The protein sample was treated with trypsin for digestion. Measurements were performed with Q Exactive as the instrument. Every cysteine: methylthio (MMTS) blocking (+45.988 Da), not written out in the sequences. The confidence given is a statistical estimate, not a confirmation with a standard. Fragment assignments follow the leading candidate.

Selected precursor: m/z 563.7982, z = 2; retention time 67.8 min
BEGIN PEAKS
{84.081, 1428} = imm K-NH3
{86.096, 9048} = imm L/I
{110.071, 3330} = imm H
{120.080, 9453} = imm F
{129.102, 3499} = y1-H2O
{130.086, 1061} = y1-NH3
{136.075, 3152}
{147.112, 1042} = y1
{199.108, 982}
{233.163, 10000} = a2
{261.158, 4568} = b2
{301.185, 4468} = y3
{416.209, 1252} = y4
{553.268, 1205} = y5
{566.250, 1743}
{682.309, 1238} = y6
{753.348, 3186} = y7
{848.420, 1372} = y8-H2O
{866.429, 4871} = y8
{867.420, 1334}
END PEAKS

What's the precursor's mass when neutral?
Computed: 1125.582 Da. Method: (m/z − 1.00728) × 2.

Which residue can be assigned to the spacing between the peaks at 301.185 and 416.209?
Peak-to-peak difference 115.024; matches asparagine (N) with deamidation, residue mass 115.027.

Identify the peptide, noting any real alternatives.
{"FLLAEHN[Deamidated]GPK": "near certain"}

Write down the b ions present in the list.
b2.

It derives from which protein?
Arrestin-related trafficking adapter 6 (ALY1, P36117), residues 415 to 424.

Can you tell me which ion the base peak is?
The identity of the m/z 233.163 peak is a2: the first 2 residues (FL), charge 1+, minus CO.

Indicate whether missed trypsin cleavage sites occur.
Missed sites: 0.